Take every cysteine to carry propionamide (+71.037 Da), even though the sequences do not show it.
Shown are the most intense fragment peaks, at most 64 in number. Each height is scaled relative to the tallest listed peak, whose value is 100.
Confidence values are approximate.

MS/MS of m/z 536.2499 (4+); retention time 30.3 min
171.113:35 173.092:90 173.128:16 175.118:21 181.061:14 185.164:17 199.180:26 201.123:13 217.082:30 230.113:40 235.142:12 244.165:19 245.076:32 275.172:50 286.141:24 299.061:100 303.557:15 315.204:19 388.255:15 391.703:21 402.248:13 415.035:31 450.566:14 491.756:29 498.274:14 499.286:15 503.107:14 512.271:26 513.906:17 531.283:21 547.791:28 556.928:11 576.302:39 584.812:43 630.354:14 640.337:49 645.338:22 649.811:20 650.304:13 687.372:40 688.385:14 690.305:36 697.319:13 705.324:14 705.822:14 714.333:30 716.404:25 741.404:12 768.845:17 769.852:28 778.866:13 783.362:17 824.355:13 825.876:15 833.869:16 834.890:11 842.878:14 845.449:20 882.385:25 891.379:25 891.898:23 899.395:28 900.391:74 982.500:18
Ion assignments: 175.118 is y1, 402.248 is y3, 531.283 is y4, 716.404 is y6, 845.449 is y7, 982.500 is y8, 491.756 is y8++, 649.811 is y10++, 714.333 is y11++, 842.878 is y13++, 900.391 is y14++, 173.092 is b2, 230.113 is b3, 705.324 is y11-H2O++, 705.822 is y11-NH3++, 769.852 is y12-NH3++, 833.869 is y13-H2O++, 891.379 is y14-H2O++, 891.898 is y14-NH3++, 697.319 is b7-H2O, 286.141 is int(GID)
Candidates, best first:
  TAGIDEQENW(+15.99)HEGKENIR | 0.70

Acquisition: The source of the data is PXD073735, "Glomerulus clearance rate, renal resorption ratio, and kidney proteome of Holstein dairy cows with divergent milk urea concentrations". The material is from Bos taurus. The sample: strain: German Holstein; material: kidney cortex and medulla; medium: total mixed ration, 15% crude protein. Enzymatic digestion was performed using trypsin. The peptides were measured on Q Exactive HF.